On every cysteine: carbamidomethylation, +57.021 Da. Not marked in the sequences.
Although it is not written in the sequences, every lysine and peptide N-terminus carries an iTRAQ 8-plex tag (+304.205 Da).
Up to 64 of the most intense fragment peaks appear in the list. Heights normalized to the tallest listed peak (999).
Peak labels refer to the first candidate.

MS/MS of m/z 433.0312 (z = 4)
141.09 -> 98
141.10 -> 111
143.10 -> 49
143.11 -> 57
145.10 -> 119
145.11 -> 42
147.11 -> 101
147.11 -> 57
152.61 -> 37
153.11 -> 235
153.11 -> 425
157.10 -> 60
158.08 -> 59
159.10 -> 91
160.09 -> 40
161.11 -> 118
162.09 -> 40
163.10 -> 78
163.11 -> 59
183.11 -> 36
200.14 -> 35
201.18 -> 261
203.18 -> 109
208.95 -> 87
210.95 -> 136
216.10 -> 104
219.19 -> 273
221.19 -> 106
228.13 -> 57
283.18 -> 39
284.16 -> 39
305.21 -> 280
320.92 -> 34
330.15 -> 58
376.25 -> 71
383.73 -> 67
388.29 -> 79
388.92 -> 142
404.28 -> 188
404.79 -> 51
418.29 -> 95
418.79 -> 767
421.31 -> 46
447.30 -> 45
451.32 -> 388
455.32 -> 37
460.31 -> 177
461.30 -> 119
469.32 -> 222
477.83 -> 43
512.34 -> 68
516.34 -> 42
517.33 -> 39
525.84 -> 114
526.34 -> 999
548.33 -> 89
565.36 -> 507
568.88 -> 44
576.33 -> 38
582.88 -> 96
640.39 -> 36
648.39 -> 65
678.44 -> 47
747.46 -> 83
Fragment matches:
  200.14 NL-CO internal
  216.10 TN internal
  228.13 NL internal
  283.18 y2(2+)
  305.21 whole tag
  404.28 b1
  418.79 b2(2+)
  451.32 y1
  460.31 b3-H2O(2+)
  469.32 b3(2+)
  517.33 b4-H2O(2+)
  526.34 b4(2+)
  548.33 y2-NH3
  565.36 y2
  582.88 b5(2+)
  648.39 KTN internal
  678.44 y3
Call: VKTNLNK
Chance of being right: 0.99
Modified residues: only the fixed ones
Monoisotopic mass: 1728.1026 Da
Backbone bonds with an ion: 6 of 6
Neutral mass: 1728.096 Da

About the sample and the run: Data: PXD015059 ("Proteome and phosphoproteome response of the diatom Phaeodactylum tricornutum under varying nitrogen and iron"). Sampled organism(s): Phaeodactylum tricornutum. Sample conditions: material: cells; fraction: fraction 1. Source instrument: LTQ Orbitrap Velos.